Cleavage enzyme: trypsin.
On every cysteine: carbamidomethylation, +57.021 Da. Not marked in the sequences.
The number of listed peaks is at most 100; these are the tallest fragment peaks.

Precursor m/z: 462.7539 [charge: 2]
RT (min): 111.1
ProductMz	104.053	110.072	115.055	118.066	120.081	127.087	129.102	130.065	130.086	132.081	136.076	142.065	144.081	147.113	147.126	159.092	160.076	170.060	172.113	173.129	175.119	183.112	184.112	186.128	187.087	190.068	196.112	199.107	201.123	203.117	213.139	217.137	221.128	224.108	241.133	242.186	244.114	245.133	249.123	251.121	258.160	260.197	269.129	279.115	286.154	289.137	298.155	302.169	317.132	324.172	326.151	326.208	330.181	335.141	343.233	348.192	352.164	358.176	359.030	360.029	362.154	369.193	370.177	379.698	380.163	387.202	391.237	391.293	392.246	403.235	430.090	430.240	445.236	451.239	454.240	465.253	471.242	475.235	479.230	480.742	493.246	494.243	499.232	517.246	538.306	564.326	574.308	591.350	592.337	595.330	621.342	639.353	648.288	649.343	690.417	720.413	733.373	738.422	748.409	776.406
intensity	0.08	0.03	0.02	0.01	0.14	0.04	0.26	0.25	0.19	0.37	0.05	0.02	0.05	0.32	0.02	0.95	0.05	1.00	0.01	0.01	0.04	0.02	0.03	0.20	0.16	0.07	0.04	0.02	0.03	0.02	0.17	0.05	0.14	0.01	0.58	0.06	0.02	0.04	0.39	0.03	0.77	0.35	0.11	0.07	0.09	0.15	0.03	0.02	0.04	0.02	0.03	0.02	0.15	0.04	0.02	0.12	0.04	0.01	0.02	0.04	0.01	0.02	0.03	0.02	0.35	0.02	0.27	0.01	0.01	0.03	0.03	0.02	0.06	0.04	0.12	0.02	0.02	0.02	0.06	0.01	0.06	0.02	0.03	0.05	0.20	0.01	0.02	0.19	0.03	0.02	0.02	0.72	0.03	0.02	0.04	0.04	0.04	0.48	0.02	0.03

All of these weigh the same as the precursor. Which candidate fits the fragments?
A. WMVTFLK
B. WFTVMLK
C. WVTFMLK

C: WVTFMLK. Series b and y, matched ions: 3 for A, 5 for B and 8 for C.

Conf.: near certain
Labelled peaks:
  147.113 y1
  260.197 y2
  391.237 y3
  538.306 y4
  639.353 y5
  738.422 y6
  286.154 b2
  387.202 b3
  129.102 y1-18
  130.086 y1-17
  242.186 y2-18
  621.342 y5-18
  720.413 y6-18
  369.193 b3-18
  258.160 a2
  454.240 precursor-17^2
  173.129 VT-28 internal
  183.112 VT-18 internal
  201.123 VT internal
  217.137 ML-28 internal
  221.128 TF-28 internal
  245.133 ML internal
  249.123 TF internal
  251.121 FM-28 internal
  279.115 FM internal
  330.181 VTF-18 internal
  348.192 VTF internal
  362.154 TFM-18 internal
  380.163 TFM internal
  479.230 VTFM internal
  493.246 TFML internal
  104.053 imm. M
  120.081 imm. F
  159.092 imm. W